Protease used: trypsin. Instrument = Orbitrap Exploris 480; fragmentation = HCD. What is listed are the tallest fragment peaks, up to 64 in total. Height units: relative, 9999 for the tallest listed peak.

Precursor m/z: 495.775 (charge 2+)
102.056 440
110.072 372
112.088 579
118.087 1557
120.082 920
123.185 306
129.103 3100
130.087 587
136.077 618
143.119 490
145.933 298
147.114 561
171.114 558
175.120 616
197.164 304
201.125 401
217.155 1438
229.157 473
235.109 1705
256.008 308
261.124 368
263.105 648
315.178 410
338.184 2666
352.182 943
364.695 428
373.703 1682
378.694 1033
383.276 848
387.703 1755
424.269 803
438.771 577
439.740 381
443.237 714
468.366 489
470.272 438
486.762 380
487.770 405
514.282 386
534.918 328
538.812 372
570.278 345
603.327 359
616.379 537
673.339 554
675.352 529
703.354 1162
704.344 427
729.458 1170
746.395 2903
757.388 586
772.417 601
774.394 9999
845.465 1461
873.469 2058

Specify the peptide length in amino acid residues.
Residues: 9.

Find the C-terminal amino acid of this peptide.
Valine (V).

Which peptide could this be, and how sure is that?
TGRQPYAVV [0.98]

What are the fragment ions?
118.087 = y1 | 217.155 = y2 | 315.178 = b3 | 443.237 = b4 | 703.354 = b6 | 352.182 = b6++ | 774.394 = b7 | 387.703 = b7++ | 873.469 = b8 | 378.694 = b7-H2O++ | 746.395 = a7 | 845.465 = a8 | 486.762 = precursor-H2O++ | 143.119 = AV-CO internal | 171.114 = AV internal | 235.109 = YA internal | 261.124 = PY internal | 112.088 = imm. R-NH3 | 136.077 = imm. Y

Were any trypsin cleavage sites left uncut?
The peptide has 1, after R3.